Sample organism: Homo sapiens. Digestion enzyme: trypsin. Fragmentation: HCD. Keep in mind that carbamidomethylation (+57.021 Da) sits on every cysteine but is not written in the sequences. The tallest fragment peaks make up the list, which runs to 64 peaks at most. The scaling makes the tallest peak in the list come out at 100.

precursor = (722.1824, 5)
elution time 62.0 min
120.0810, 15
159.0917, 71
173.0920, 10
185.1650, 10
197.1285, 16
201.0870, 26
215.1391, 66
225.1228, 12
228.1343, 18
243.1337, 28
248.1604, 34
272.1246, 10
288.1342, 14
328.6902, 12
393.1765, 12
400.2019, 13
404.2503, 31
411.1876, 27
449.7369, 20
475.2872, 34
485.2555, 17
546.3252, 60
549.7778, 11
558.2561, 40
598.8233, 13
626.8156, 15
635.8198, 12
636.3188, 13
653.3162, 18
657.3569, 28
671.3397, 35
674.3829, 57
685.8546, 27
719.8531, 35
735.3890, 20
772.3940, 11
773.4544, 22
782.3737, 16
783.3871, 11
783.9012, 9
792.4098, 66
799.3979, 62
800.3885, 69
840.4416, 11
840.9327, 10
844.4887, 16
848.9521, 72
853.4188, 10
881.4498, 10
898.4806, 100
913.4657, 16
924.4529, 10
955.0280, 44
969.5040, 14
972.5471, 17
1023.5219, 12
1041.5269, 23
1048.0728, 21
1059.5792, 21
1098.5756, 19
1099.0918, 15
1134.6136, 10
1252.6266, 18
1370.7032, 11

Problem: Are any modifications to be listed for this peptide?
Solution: No reportable modification.

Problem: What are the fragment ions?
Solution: 120.0810 = Imm-F | 159.0917 = Imm-W | 173.0920 = AT internal | 201.0870 = AE internal | 215.1391 = a2 | 225.1228 = b2-H2O | 228.1343 = QV internal | 243.1337 = b2 | 248.1604 = y2 | 272.1246 = AEA internal | 288.1342 = TW internal | 328.6902 = y7-H2O++ | 404.2503 = y4 | 411.1876 = PPSE internal | 475.2872 = y5 | 546.3252 = y6 | 558.2561 = PPSEF internal | 598.8233 = y13++ | 653.3162 = b6 | 657.3569 = y7-NH3 | 671.3397 = PPSEFL internal | 674.3829 = y7 | 685.8546 = y15++ | 735.3890 = y16++ | 773.4544 = y8 | 782.3737 = b7-H2O | 783.9012 = y17-NH3++ | 792.4098 = y17++ | 800.3885 = b7 | 840.4416 = y18-NH3++ | 844.4887 = y9 | 848.9521 = y18++ | 898.4806 = y19++ | 913.4657 = b8 | 955.0280 = y20++ | 972.5471 = y11 | 1023.5219 = b9-H2O | 1041.5269 = b9 | 1048.0728 = y21++ | 1059.5792 = y12 | 1370.7032 = y15

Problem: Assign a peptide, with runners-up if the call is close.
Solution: ELPPSEFLQVAEATWLVLNVSSHSGAAVQAAGVTK (0.99)

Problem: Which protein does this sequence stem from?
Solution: Cytosolic arginine sensor for mTORC1 subunit 1 (CASTOR1, Q8WTX7), residues 62 to 96.

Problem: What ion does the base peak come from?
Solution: m/z 898.4806 is identified as y19++, representing the last 19 residues (VLNVSSHSGAAVQAAGVTK), charge 2+.

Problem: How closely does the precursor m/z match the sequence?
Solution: The mass error is +0.7 ppm, as the calculated m/z is 722.1819.

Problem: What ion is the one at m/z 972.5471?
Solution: Peak at m/z 972.5471, assigned y11: the last 11 residues (GAAVQAAGVTK), charge 1+.